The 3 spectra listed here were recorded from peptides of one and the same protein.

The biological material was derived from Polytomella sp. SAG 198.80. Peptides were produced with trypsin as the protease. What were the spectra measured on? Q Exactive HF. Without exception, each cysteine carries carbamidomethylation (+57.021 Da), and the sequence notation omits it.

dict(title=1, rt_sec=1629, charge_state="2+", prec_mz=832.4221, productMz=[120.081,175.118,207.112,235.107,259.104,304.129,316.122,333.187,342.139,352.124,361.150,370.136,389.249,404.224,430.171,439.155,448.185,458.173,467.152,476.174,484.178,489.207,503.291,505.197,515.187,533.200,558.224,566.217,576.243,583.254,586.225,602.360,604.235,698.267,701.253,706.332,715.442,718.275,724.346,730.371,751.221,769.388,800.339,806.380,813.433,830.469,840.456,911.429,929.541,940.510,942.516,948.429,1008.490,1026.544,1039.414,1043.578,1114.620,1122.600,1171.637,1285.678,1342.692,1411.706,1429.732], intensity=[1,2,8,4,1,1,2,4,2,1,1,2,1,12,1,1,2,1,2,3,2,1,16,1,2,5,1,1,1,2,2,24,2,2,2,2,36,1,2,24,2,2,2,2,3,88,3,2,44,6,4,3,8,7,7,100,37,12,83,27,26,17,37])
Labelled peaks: [(175.118, "y(1) +R"), (333.187, "y(3) +SA"), (404.224, "y(4) +A"), (503.291, "y(5) +V"), (602.360, "y(6) +V"), (715.442, "y(7) +I"), (830.469, "y(8) +D"), (929.541, "y(9) +V"), (1043.578, "y(10) +N"), (1114.620, "y(11) +A"), (1171.637, "y(12) +G"), (1285.678, "y(13) +N"), (1342.692, "y(14) +G"), (1429.732, "y(15) +S"), (235.107, "b(2) +SF"), (1026.544, "y(10)-NH3"), (304.129, "b(3)-H2O"), (361.150, "b(4)-H2O"), (476.174, "b(5)-NH3"), (533.200, "b(6)-NH3"), (604.235, "b(7)-NH3"), (718.275, "b(8)-NH3"), (207.112, "a(2)"), (259.104, "internal SGN"), (316.122, "internal SGNG"), (120.081, "F immonium")]
Call: SFSGNGANVDIVVASAR, 99%

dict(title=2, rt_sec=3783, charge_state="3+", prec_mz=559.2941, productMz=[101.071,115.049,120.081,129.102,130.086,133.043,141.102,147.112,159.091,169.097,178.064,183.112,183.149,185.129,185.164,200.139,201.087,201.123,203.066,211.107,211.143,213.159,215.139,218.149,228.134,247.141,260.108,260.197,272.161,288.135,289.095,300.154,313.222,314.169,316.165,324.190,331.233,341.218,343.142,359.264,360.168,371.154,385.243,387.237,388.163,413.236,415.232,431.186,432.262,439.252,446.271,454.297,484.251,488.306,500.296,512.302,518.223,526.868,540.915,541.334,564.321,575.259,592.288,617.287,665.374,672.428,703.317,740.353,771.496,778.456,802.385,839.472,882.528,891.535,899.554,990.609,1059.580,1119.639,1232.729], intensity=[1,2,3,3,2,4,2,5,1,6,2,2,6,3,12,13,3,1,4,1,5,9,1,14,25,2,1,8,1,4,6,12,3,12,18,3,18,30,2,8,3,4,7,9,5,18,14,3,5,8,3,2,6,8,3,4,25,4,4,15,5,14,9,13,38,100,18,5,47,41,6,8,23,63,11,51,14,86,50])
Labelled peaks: [(147.112, "y(1) +K"), (260.197, "y(2) +I"), (359.264, "y(3) +V"), (488.306, "y(4) +E"), (672.428, "y(6) +LA"), (771.496, "y(7) +V"), (899.554, "y(8) +Q"), (1059.580, "y(9) +C"), (203.066, "b(2) +SD"), (371.154, "b(4) +PA"), (518.223, "b(5) +F"), (617.287, "b(6) +V"), (129.102, "y(1)-H2O"), (130.086, "y(1)-NH3"), (541.334, "y(5)-H2O"), (882.528, "y(8)-NH3"), (300.154, "internal AEV"), (314.169, "internal LAE"), (316.165, "internal PAF"), (341.218, "internal QVL"), (388.163, "internal VCQ"), (413.236, "internal VLAE"), (415.232, "internal PAFV"), (575.259, "internal PAFVC"), (703.317, "internal PAFVCQ"), (101.071, "Q immonium"), (120.081, "F immonium"), (133.043, "C(cam) immonium")]
Call: SDPAFVCQVLAEVIK, 99%

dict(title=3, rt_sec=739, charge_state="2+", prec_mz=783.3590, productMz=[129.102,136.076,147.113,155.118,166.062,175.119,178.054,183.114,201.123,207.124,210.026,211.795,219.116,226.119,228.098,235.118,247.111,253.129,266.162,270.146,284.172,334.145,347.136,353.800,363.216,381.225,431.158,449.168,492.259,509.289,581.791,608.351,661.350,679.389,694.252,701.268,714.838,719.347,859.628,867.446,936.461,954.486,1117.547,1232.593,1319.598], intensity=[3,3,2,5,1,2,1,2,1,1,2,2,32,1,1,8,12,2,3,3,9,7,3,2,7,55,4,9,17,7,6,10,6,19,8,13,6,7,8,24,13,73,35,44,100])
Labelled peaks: [(147.113, "y(1) +K"), (284.172, "y(2) +H"), (381.225, "y(3) +P"), (509.289, "y(4) +Q"), (608.351, "y(5) +V"), (679.389, "y(6) +A"), (867.446, "y(8) +GM"), (954.486, "y(9) +S"), (1117.547, "y(10) +Y"), (1319.598, "y(12) +SD"), (247.111, "b(2) +M(ox)V"), (334.145, "b(3) +S"), (449.168, "b(4) +D"), (129.102, "y(1)-H2O"), (266.162, "y(2)-H2O"), (363.216, "y(3)-H2O"), (492.259, "y(4)-NH3"), (936.461, "y(9)-H2O"), (183.114, "b(2)-CH4SO"), (270.146, "b(3)-CH4SO"), (431.158, "b(4)-H2O"), (219.116, "a(2)"), (207.124, "internal PH-CO"), (226.119, "internal QP"), (235.118, "internal PH"), (347.136, "internal SGMA"), (136.076, "Y immonium")]
Call: M(ox)VSDYSGMAVQPHK, 99%

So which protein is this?
2-isopropylmalate synthase (PPAR00522_LOCUS18002, A0A7S0VD69, Polytomella parva).

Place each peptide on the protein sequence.
SDPAFVCQVLAEVIK (208-222), MVSDYSGMAVQPHK (336-349), SFSGNGANVDIVVASAR (559-575).

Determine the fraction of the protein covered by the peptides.
46 of 606 residues, which is 8%.